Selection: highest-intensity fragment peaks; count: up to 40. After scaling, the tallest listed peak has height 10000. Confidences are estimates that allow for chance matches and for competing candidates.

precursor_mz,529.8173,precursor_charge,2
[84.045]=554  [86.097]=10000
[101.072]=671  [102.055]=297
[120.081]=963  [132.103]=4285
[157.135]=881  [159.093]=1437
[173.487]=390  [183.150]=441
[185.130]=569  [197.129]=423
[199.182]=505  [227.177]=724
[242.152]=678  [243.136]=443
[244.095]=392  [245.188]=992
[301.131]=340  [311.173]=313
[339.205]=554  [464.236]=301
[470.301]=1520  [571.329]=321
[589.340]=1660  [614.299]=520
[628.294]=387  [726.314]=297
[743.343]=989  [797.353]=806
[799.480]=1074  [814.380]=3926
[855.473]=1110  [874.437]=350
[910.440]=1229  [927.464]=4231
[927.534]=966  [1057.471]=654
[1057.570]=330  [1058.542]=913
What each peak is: 132.103 (y1 +I), 470.301 (y4 +PLQ), 227.177 (b2 +IL), 589.340 (b5 +FSQ), 799.480 (b7 +PL), 927.534 (b8 +Q), 242.152 (y2-18), 243.136 (y2-17), 571.329 (b5-18), 199.182 (a2), 339.205 (internal-QPL), 84.045 (imm(Q-17)), 86.097 (imm(L/I)), 101.072 (imm(Q)), 120.081 (imm(F))
Best match: ILFSQPLQI
P(correct): 0.99
Molecular formula: C51H83N11O13
Theoretical neutral mass: 1057.6172 Da
Error: +2.7 ppm
Share of listed intensity explained: 53%
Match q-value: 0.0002
Protein match: NHL repeat-containing protein 2 (NHLRC2, Q8NBF2)
Protein's organism: Homo sapiens
Observed mass: 1057.620 Da
Further peaks fit a co-eluting peptide: ALWNEEALL/2 at m/z 529.78, with 185.130 (b2), 245.188 (y2), 614.299 (b5), 743.343 (b6), 814.380 (b7), 874.437 (y7), 927.464 (b8)

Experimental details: The origin of the sample is Homo sapiens. Which protease was used? None; the peptides were measured undigested. The instrument in this experiment was Orbitrap Fusion.